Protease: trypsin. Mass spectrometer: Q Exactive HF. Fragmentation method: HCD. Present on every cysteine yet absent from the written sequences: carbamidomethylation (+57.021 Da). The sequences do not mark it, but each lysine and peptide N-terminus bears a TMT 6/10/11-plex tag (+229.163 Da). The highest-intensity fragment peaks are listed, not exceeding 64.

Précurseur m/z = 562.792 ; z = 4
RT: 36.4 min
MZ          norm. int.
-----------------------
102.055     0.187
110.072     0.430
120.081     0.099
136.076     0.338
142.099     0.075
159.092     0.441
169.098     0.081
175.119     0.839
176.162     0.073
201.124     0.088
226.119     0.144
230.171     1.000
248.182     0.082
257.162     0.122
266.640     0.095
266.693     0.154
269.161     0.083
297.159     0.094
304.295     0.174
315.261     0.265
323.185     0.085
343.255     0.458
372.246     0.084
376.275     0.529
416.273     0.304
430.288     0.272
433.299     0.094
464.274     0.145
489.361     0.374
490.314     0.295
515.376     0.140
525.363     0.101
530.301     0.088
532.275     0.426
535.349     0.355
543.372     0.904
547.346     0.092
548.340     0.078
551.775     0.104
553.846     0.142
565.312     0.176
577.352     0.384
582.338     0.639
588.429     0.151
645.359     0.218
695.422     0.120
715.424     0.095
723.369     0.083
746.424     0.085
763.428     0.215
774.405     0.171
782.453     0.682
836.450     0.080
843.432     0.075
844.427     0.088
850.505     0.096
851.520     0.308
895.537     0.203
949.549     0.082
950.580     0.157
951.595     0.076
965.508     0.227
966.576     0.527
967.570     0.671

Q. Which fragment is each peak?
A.
mz,ion
102.055,E immonium
159.092,W immonium
230.171,whole tag
372.246,b2
376.275,y1
490.314,y2
530.301,y8++
532.275,b3
577.352,y3
645.359,b4
763.428,y4
774.405,b5
843.432,b6-H2O

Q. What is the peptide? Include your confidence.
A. {"AACLESAQEPAGAWSNK": "99%"}

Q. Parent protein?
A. Vigilin (Hdlbp, Q9Z1A6), residues 51 to 67.